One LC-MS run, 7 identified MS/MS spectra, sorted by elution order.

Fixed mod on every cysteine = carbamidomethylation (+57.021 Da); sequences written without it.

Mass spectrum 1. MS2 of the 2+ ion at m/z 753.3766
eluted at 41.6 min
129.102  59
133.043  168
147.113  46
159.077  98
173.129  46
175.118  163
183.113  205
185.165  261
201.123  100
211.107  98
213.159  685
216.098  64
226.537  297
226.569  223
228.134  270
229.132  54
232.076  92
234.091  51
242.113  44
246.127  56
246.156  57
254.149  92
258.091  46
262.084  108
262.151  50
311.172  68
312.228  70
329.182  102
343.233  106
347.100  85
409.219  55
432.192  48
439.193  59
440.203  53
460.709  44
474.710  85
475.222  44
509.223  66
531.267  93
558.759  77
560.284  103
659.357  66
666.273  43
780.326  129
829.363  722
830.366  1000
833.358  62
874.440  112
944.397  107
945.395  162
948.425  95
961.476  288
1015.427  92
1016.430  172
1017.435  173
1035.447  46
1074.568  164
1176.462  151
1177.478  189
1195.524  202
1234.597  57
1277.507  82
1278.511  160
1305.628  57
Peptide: VTACISSQVGCPVK - 0.99
Peak assignments: y1-H2O+ = 129.102, Imm-C(cam) = 133.043, y1+ = 147.113, a2+ = 173.129, b2-H2O+ = 183.113, b2+ = 201.123, b3-H2O+ = 254.149, y3+ = 343.233, b4+ = 432.192, y5+ = 560.284, y6+ = 659.357, b8-NH3+ = 830.366, y8+ = 874.440, y9+ = 961.476, y10+ = 1074.568, y11+ = 1234.597, y12+ = 1305.628

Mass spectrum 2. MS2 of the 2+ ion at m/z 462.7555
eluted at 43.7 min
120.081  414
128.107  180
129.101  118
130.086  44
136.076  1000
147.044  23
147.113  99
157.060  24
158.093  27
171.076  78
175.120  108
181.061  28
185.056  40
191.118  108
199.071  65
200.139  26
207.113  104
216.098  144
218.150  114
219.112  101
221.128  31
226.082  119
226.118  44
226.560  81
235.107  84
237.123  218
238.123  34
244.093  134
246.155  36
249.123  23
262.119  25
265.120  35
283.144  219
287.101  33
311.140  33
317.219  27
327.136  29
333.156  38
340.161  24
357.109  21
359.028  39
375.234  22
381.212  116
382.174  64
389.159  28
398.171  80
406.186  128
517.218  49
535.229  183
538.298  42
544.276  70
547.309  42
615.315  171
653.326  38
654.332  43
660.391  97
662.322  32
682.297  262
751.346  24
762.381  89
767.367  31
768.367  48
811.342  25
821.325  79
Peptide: TYLTEGLK - 0.90
Peak assignments: y1-H2O+ = 129.101, y1-NH3+ = 130.086, Imm-Y = 136.076, y1+ = 147.113, a2+ = 237.123, b2+ = 265.120, y3+ = 317.219, y5+ = 547.309, y6+ = 660.391
Another precursor seems to contribute: YFAYYAK [z=2] - y2+ = 218.150, b2+ = 311.140, y3+ = 381.212, b3+ = 382.174, y4+ = 544.276, y5+ = 615.315, y6+ = 762.381

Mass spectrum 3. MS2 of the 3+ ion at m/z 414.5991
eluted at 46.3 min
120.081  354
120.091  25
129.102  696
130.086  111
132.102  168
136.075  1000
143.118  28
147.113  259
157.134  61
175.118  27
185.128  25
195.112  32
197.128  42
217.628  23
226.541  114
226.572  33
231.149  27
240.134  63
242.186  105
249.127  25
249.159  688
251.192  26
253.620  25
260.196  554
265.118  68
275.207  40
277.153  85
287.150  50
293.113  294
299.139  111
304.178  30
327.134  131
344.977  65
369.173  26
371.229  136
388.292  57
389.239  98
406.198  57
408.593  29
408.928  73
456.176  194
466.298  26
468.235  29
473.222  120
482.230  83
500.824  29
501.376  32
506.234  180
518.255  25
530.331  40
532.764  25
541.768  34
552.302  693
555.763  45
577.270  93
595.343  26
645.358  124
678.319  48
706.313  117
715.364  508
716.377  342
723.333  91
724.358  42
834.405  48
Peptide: QIKLEEILKK - 0.90
Peak assignments: y1-H2O+ = 129.102, y1-NH3+ = 130.086, y1+ = 147.113, y4++ = 251.192, y2+ = 275.207, y6-H2O++ = 371.229, y3+ = 388.292, prec-H2O+++ = 408.593, prec-NH3+++ = 408.928, b4-NH3+ = 466.298, y8++ = 500.824, y4+ = 501.376, b5-NH3+ = 595.343

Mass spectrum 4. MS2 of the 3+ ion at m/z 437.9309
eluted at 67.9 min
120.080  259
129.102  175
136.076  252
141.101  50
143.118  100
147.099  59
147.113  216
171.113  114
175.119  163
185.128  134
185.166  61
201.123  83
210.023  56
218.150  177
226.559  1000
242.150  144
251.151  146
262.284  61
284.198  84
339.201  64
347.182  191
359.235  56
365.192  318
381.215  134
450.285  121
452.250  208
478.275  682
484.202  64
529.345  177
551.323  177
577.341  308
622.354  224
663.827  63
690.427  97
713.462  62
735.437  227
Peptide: HLNLVLAVAYAK - 0.99
Peak assignments: y1-H2O+ = 129.102, Imm-Y = 136.076, int. AV-CO = 143.118, y1+ = 147.113, int. AV = 171.113, int. LA = 185.128, y2-NH3+ = 201.123, y2+ = 218.150, int. AVA = 242.150, b2+ = 251.151, int. VLA = 284.198, b3-H2O+ = 347.182, b3+ = 365.192, y3+ = 381.215, a4+ = 450.285, y4+ = 452.250, b4+ = 478.275, y5+ = 551.323, b5+ = 577.341, y6+ = 622.354, b6+ = 690.427, y7+ = 735.437

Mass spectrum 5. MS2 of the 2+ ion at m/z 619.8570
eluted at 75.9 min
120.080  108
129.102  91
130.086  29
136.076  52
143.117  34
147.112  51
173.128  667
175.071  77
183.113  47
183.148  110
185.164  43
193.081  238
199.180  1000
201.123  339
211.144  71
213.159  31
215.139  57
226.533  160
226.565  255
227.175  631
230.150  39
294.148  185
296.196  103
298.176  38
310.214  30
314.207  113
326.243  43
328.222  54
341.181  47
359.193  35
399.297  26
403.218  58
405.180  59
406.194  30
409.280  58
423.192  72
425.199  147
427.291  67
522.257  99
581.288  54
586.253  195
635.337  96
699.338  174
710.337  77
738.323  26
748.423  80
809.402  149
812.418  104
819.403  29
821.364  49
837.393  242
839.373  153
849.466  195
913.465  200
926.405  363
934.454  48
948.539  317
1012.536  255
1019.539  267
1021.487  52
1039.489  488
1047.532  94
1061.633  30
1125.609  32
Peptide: IIVTLLYEM[Oxidation]K - 0.99
Peak assignments: y1-H2O+ = 129.102, y1-NH3+ = 130.086, Imm-Y = 136.076, y1+ = 147.112, a2+ = 199.180, b2+ = 227.175, y2-CH4SO+ = 230.150, y2+ = 294.148, int. IVT-H2O = 296.196, int. TLL-H2O = 310.214, int. IVT = 314.207, b3+ = 326.243, int. TLL = 328.222, y3-CH4SO+ = 359.193, a4+ = 399.297, y3-H2O+ = 405.180, int. LYE = 406.194, b4-H2O+ = 409.280, y3+ = 423.192, b4+ = 427.291, y4-CH4SO+ = 522.257, y4+ = 586.253, y5-CH4SO+ = 635.337, y5+ = 699.338, y6-CH4SO+ = 748.423, y6+ = 812.418, y7-CH4SO+ = 849.466, y7+ = 913.465, y8-CH4SO+ = 948.539, y8+ = 1012.536

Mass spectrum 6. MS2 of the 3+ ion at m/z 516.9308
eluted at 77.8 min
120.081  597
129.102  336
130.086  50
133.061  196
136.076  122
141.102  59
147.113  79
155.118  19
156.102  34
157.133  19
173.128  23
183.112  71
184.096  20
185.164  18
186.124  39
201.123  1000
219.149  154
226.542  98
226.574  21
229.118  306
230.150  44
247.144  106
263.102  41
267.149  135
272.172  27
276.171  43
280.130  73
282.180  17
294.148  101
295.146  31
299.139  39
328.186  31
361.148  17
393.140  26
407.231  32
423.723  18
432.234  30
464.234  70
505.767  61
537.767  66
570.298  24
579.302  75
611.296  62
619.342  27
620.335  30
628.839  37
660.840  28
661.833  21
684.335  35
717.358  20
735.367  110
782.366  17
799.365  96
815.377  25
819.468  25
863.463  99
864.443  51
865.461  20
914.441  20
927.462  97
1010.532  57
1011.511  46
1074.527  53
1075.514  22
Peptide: DLVFFKDNYLM[Oxidation]K - 0.99
Peak assignments: Imm-F = 120.081, y1-H2O+ = 129.102, y1-NH3+ = 130.086, Imm-Y = 136.076, y1+ = 147.113, a2+ = 201.123, int. VF-CO = 219.149, b2+ = 229.118, y2-CH4SO+ = 230.150, int. VF = 247.144, int. FF-CO = 267.149, int. FK = 276.171, y2+ = 294.148, int. FF = 295.146, b3+ = 328.186, int. DNY = 393.140, y3+ = 407.231, y7-CH4SO++ = 432.234, y7++ = 464.234, y8-CH4SO++ = 505.767, y8++ = 537.767, y4+ = 570.298, y9-CH4SO++ = 579.302, y9++ = 611.296, y5-CH4SO+ = 620.335, y10-CH4SO++ = 628.839, y10++ = 660.840, y5+ = 684.335, y6-CH4SO+ = 735.367, y6+ = 799.365, y7-CH4SO+ = 863.463, y7+ = 927.462, y8-CH4SO+ = 1010.532, y8+ = 1074.527

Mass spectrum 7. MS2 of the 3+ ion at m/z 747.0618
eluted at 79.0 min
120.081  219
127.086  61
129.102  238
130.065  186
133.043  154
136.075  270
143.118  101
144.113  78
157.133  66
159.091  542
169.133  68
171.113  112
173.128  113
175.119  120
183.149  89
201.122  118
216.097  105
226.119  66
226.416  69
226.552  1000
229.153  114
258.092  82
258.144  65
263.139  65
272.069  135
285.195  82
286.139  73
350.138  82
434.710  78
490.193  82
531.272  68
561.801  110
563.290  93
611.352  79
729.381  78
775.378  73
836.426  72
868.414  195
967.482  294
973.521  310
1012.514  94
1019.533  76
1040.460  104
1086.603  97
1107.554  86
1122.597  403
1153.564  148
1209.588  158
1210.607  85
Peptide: ISGLSHGTDVWLGNAQTLIEK - 0.90
Peak assignments: y1-H2O+ = 129.102, Imm-W = 159.091, a2+ = 173.128, b2+ = 201.122, b3+ = 258.144, b9++ = 434.710, b9+ = 868.414, b10+ = 967.482, y9+ = 973.521, y10+ = 1086.603, b11+ = 1153.564

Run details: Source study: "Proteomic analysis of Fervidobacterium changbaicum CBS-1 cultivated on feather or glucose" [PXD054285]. The sample material stems from Fervidobacterium changbaicum. Bead-beating protein extraction, short SDS-PAGE migration, single band excision, cysteine alkylation, trypsin digestion; Exploris 480 data-dependent acquisition, label-free spectral counting. Protein digestion was performed with trypsin. The instrument was Orbitrap Exploris 480.